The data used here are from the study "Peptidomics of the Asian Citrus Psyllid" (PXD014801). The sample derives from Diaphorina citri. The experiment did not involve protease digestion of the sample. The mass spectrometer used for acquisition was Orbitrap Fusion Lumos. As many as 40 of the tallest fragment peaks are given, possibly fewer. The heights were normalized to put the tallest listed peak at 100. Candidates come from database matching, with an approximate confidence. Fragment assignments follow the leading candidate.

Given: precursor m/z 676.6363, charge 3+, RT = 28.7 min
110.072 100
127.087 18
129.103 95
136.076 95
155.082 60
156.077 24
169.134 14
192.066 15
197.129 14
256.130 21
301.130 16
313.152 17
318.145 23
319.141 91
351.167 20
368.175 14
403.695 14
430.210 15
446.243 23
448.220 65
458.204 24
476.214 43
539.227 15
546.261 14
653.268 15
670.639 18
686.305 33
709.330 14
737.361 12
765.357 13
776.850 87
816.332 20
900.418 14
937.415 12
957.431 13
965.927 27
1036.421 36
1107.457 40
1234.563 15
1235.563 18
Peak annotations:
imm. H 110.072
a2 127.087
imm. Y 136.076
b2 155.082
b3 256.130
y2-H2O 301.130
b4 313.152
internal-GYP 318.145
y2 319.141
internal-PGYK 446.243
a5 448.220
b5-H2O 458.204
b5 476.214
y4 539.227
y5 653.268
precursor-H2O³⁺ 670.639
y13²⁺ 776.850
y6 816.332
y16²⁺ 937.415
y17²⁺ 965.927
y8 1036.421
y9 1107.457
Proposed sequence: PGTGYPGYKAGYYNGYHY
Assignment confidence: 0.99
Modified residues: none
Error: +1.0 ppm
Share of listed intensity explained: 70%
Protein: Prisilkin-39-like (LOC103518540, A0A1S3DIT0)
Location: 150-167
Precursor neutral mass: 2026.887 Da
Order not fixed by the main ion series: P6-K9, G11-Y12, G15-Y16, H17-Y18